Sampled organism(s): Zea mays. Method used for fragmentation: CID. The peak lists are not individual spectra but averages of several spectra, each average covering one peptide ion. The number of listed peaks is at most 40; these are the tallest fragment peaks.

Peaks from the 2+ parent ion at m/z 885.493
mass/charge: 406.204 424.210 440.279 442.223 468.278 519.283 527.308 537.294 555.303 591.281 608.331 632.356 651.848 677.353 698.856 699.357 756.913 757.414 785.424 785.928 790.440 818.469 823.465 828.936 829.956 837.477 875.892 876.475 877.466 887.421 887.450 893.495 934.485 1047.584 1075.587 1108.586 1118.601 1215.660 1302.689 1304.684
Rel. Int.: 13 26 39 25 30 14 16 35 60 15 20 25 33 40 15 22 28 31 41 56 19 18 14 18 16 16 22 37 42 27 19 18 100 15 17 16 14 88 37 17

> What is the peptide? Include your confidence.
- LSGPISPALGSLPYLER, probability 99%

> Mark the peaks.
| m/z | ion |
|---|---|
| 440.28 | a5 |
| 468.28 | b5 |
| 527.31 | a6 |
| 537.29 | b6-18 |
| 555.30 | b6 |
| 608.33 | y11^2 |
| 651.85 | y12^2 |
| 677.35 | y5 |
| 756.91 | y14^2 |
| 757.41 | y14^2 13C |
| 785.42 | y15^2 |
| 785.93 | y15^2 13C |
| 790.44 | y6 |
| 818.47 | b9-18 |
| 828.94 | y16^2 |
| 876.48 | p-18^2 |
| 877.47 | y7 |
| 893.50 | b10 |
| 934.49 | y8 |
| 1075.59 | b12-18 |
| 1118.60 | y10 |
| 1215.66 | y11 |
| 1302.69 | y12 |

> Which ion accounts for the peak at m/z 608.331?
You are looking at y11^2 at m/z 608.331, which corresponds to the last 11 residues (PALGSLPYLER), charge 2+.

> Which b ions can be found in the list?
b5, b6 and b10.

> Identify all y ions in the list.
y5, y6, y7, y8, y10, y11, y12, y14, y15 and y16.